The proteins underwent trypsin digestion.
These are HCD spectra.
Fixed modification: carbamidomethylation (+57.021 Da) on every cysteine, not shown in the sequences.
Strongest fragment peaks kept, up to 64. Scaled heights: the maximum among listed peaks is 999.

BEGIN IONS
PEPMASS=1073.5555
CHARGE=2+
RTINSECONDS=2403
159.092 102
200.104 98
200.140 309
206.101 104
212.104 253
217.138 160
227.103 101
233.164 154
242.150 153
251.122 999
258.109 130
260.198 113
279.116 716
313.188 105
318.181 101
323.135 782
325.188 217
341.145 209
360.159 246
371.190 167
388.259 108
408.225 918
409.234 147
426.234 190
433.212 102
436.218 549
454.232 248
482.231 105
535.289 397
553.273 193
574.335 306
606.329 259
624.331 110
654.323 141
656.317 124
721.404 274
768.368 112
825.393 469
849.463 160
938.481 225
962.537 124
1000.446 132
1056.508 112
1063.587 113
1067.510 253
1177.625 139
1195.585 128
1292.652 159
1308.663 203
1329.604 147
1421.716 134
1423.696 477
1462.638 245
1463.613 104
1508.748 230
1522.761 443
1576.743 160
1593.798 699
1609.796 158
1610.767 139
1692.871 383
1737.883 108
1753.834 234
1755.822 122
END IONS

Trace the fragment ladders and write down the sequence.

The neutral mass of the precursor (m/z 1073.5555, 2+) is 2145.096 Da.

y series (read from the C-terminus; start 19.018, water plus a proton):
y 654.323: +635.305 = a gap of unknown composition
y 768.368: +114.045 = N
y 825.393: +57.025 = G
y 938.481: +113.088 = L/I
y 1067.510: +129.029 = E
y 1195.585: +128.075 = Q
y 1308.663: +113.078 = L/I
y 1423.696: +115.033 = D
y 1522.761: +99.065 = V
y 1593.798: +71.037 = A
y 1692.871: +99.073 = V
Last y -> MH+ (whole peptide): 453.23 = a gap of unknown composition

b ions read from the N-terminal end; the starting point is a proton (1.007):
b2 227.103: +226.096 = a gap that could be E + P
b3 341.145: +114.042 = N
b4 454.232: +113.087 = L/I
b6 624.331: +170.099 = a gap that could be A + V, or G + L/I

Putting the steps together: (226.096 Da)NLVAVDLQELGN(635.305 Da). This is not a full sequence. L is written for L/I.

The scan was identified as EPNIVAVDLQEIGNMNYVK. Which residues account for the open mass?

Gap 226.096 -> EP (226.095)
Gap 635.305 -> MNYVK (635.310)
Total: 2145.078 Da calculated, 2145.096 Da from the precursor.

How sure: fairly high
Fragment assignments:
654.323  y5
768.368  y6
825.393  y7
938.481  y8
1067.510  y9
1195.585  y10
1308.663  y11
1423.696  y12
1522.761  y13
1593.798  y14
1692.871  y15
227.103  b2
341.145  b3
454.232  b4
624.331  b6
323.135  b3-H2O
436.218  b4-H2O
535.289  b5-H2O
606.329  b6-H2O
426.234  a4
212.104  internal PN
242.150  internal LQ
258.109  internal QE
325.188  internal PNI